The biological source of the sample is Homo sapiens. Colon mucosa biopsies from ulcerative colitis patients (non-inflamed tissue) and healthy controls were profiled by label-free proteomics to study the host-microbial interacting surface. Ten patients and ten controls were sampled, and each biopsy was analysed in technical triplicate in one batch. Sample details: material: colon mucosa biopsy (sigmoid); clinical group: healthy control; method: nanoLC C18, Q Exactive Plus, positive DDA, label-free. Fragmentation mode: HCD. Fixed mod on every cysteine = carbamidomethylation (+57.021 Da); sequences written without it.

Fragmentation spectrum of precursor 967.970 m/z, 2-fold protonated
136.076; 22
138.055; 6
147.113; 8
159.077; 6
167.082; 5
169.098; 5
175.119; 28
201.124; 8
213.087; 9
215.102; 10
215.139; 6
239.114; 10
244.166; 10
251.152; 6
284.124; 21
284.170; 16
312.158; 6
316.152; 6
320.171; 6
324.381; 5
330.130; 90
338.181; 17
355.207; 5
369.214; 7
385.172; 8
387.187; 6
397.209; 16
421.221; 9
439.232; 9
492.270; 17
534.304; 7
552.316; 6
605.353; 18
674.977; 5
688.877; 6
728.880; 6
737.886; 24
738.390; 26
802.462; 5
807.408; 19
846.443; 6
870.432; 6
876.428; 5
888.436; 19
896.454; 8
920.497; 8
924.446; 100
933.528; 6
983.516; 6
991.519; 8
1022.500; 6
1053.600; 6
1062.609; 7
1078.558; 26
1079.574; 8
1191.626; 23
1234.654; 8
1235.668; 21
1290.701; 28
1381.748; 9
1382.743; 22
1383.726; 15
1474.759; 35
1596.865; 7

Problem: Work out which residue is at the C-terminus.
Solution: The residue is lysine (K).

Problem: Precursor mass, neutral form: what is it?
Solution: The m/z less the proton mass (1.00728), all multiplied by 2, is 1933.925 Da.

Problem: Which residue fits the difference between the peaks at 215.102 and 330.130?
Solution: A residue mass of 115.027, that of aspartate (D), matches the observed gap of 115.028.

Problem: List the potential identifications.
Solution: VDDMPN[Deamidated]ALSALSDLHAHK
ID confidence: 99%
Close rivals: nothing close

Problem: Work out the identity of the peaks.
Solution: y1 = 147.113, y2 = 284.170, y3 = 355.207, y4 = 492.270, y5 = 605.353, y7 = 807.408, y8 = 920.497, y9 = 991.519, y10 = 1078.558, y11 = 1191.626, y14 = 1474.759, y14 2+ = 737.886, b2 = 215.102, b3 = 330.130, y3-NH3 = 338.181, y14-H2O 2+ = 728.880, int PN[Deamidated]A = 284.124, int LSD = 316.152, int N[Deamidated]ALS = 387.187, int PN[Deamidated]AL = 397.209, y14 2+ 13C = 738.390